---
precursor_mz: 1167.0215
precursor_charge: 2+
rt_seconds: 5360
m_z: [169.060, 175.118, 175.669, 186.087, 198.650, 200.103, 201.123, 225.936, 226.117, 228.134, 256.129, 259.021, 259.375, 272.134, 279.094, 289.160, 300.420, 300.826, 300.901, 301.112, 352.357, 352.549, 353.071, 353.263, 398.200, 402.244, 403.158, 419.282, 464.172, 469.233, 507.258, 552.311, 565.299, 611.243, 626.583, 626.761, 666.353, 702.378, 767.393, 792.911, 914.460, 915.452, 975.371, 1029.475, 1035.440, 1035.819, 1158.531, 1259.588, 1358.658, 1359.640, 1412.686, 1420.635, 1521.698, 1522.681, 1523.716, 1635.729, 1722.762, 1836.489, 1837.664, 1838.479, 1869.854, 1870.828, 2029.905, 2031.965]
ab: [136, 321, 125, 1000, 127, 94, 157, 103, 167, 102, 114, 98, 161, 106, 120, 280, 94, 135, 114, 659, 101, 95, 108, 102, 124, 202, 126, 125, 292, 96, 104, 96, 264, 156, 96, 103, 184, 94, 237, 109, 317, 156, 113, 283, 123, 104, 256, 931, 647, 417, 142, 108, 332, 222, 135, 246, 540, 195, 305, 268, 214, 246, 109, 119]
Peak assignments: y1 at 175.118 | y2 at 289.160 | y3 at 402.244 | y4 at 565.299 | y5 at 666.353 | y6 at 767.393 | y7 at 914.460 | y8 at 1029.475 | y9 at 1158.531 | y10 at 1259.588 | y11 at 1358.658 | y12 at 1521.698 | y13 at 1635.729 | y14 at 1722.762 | y15 at 1869.854 | b2 at 186.087 | b3 at 301.112 | b4 at 464.172 | b5 at 611.243 | b8 at 975.371 | y2-NH3 at 272.134 | b2-NH3 at 169.060 | internal VT at 201.123 | internal IN at 228.134 | internal DY at 279.094
Candidates, best first:
1. NADYFSNYVTEDFTTYINR - very high
Molecular formula: C105H145N25O36
Calculated monoisotopic mass: 2332.0284 Da
Error: +0.0 ppm
Matched intensity: 60%
Bonds covered: 17 of 18
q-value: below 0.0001
From protein: OTU domain-containing protein 5 (OTUD5, Q96G74)
Species: Homo sapiens
Stretches of unproven order: N1-A2

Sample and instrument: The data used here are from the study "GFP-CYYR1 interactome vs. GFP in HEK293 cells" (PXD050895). Organism of origin: Homo sapiens. GFP-Trap pull-down from transfected HEK293 lysates, on-bead trypsin/LysC digestion, C18 StageTip desalting; nanoLC (50 cm C18, 91 min gradient) on Q Exactive HF-X, data-dependent top-20 HCD, label-free quantification. Sample details: strain: HEK293; material: cell lysate; extract: GFP-Trap affinity pull-down. Proteins were subjected to digestion with trypsin. Data were collected with HCD fragmentation on Q Exactive HF-X.